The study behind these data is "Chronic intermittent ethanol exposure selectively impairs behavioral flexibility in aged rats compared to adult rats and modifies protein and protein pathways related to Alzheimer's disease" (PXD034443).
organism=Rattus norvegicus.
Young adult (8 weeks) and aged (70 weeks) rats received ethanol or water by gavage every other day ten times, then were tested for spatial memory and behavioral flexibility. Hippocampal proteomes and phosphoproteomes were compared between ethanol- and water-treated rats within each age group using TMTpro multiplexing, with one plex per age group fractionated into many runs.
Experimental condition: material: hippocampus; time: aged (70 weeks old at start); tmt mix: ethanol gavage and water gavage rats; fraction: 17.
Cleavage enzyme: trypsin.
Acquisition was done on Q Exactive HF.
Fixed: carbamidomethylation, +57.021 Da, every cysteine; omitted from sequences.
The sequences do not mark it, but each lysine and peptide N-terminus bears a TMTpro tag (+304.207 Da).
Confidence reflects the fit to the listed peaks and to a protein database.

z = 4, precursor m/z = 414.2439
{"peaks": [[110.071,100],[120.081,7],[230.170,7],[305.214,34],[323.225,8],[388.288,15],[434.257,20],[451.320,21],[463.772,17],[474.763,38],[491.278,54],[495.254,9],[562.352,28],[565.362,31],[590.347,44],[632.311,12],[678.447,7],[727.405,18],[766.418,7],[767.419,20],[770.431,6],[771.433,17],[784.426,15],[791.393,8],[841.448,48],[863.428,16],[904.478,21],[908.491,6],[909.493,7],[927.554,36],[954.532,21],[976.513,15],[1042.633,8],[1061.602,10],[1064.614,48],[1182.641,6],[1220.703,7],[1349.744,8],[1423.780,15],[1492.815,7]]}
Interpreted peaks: none
Putative peptide: unassigned